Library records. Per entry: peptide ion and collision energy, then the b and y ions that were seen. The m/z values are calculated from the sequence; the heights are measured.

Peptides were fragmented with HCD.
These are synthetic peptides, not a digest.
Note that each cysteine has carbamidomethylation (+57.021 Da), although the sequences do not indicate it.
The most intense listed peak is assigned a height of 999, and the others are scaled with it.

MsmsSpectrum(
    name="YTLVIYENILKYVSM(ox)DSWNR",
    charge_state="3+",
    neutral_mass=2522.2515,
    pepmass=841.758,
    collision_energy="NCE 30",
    peak_list=[(175.119, 145, "y(1)"), (238.124, 86, "y(3)++"), (265.118, 617, "b(2)"), (289.162, 77, "y(2)"), (378.202, 451, "b(3)"), (475.241, 37, "y(3)"), (477.271, 359, "b(4)"), (562.273, 360, "y(4)"), (590.355, 69, "b(5)"), (651.301, 182, "y(10)++"), (677.300, 188, "y(5)"), (707.843, 116, "y(11)++"), (821.406, 220, "y(13)++"), (824.336, 94, "y(6)"), (885.928, 245, "y(14)++"), (911.368, 593, "y(7)"), (967.459, 967, "y(15)++"), (1010.436, 173, "y(8)"), (1024.001, 999, "y(16)++"), (1025.016, 660, "b(17)++"), (1073.536, 517, "y(17)++"), (1130.078, 417, "y(18)++"), (1173.499, 387, "y(9)"), (1180.601, 80, "y(19)++"), (1301.594, 219, "y(10)"), (1414.678, 151, "y(11)")]
)

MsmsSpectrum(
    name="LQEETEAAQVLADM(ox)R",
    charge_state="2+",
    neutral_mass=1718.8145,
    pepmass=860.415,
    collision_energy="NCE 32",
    peak_list=[(175.119, 114, "y(1)"), (242.150, 999, "b(2)"), (322.154, 713, "y(2)"), (371.193, 399, "b(3)"), (437.181, 224, "y(3)"), (500.235, 134, "b(4)"), (508.218, 505, "y(4)"), (601.283, 61, "b(5)"), (621.302, 605, "y(5)"), (720.371, 388, "y(6)"), (730.325, 60, "b(6)"), (801.362, 65, "b(7)"), (848.429, 446, "y(7)"), (872.400, 73, "b(8)"), (919.467, 580, "y(8)"), (990.504, 629, "y(9)"), (1000.458, 65, "b(9)"), (1099.527, 43, "b(10)"), (1119.546, 338, "y(10)"), (1220.594, 397, "y(11)"), (1349.637, 247, "y(12)"), (1478.679, 452, "y(13)")]
)

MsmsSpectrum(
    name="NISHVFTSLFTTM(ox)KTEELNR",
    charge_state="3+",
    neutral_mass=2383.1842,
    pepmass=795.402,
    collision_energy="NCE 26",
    peak_list=[(175.119, 188, "y(1)"), (228.134, 369, "b(2)"), (289.162, 64, "y(2)"), (315.166, 74, "b(3)"), (402.246, 178, "y(3)"), (452.225, 238, "b(4)"), (518.758, 66, "y(8)++"), (531.289, 64, "y(4)"), (551.294, 445, "b(5)"), (569.282, 76, "y(9)++"), (619.806, 174, "y(10)++"), (624.325, 50, "b(11)++"), (660.331, 59, "y(5)"), (674.848, 57, "b(12)++"), (693.340, 77, "y(11)++"), (698.362, 340, "b(6)"), (761.379, 635, "y(6)"), (793.398, 77, "y(13)++"), (843.922, 266, "y(14)++"), (886.442, 76, "b(8)"), (889.474, 257, "y(7)"), (917.456, 950, "y(15)++"), (927.459, 67, "b(16)++"), (966.990, 682, "y(16)++"), (999.526, 83, "b(9)"), (1035.520, 465, "y(17)++"), (1036.509, 331, "y(8)"), (1079.036, 999, "y(18)++"), (1137.557, 85, "y(9)"), (1238.604, 162, "y(10)")]
)

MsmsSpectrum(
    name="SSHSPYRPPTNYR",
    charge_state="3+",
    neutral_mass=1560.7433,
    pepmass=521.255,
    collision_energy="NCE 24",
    peak_list=[(175.071, 36, "b(2)"), (175.119, 15, "y(1)"), (312.130, 201, "b(3)"), (338.182, 6, "y(2)"), (374.193, 17, "y(6)++"), (399.162, 240, "b(4)"), (408.193, 57, "b(7)++"), (452.243, 12, "y(7)++"), (496.215, 5, "b(5)"), (505.246, 31, "b(9)++"), (533.775, 9, "y(8)++"), (582.301, 922, "y(9)++"), (625.817, 999, "y(10)++"), (650.326, 9, "y(5)"), (694.347, 145, "y(11)++"), (737.863, 8, "y(12)++"), (747.378, 54, "y(6)"), (815.379, 6, "b(7)")]
)

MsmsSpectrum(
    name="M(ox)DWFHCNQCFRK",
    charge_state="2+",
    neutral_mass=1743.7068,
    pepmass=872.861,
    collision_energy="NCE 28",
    peak_list=[(263.070, 115, "b(2)"), (449.149, 210, "b(3)"), (575.256, 346, "y(8)++"), (648.790, 207, "y(9)++"), (733.276, 147, "b(5)"), (741.830, 999, "y(10)++"), (799.343, 140, "y(11)++"), (799.808, 233, "b(11)++"), (852.414, 237, "y(6)"), (1012.445, 385, "y(7)"), (1149.504, 464, "y(8)"), (1296.573, 205, "y(9)")]
)

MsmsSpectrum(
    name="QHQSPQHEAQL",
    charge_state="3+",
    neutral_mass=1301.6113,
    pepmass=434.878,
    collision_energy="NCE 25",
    peak_list=[(132.102, 479, "y(1)"), (241.111, 39, "b(4)++"), (266.125, 83, "b(2)"), (394.183, 53, "b(3)"), (481.215, 60, "b(4)"), (486.718, 232, "b(8)++"), (522.236, 999, "b(9)++"), (586.266, 549, "b(10)++")]
)

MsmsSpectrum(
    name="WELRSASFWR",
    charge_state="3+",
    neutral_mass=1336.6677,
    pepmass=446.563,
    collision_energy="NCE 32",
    peak_list=[(175.119, 111, "y(1)"), (254.637, 8, "y(3)++"), (316.129, 11, "b(2)"), (361.198, 85, "y(2)"), (455.238, 38, "y(7)++"), (508.267, 74, "y(3)"), (511.780, 502, "y(8)++"), (576.301, 999, "y(9)++"), (585.314, 4, "b(4)"), (595.299, 117, "y(4)"), (666.336, 43, "y(5)"), (672.346, 3, "b(5)"), (753.368, 103, "y(6)"), (830.416, 5, "b(7)"), (977.484, 22, "b(8)")]
)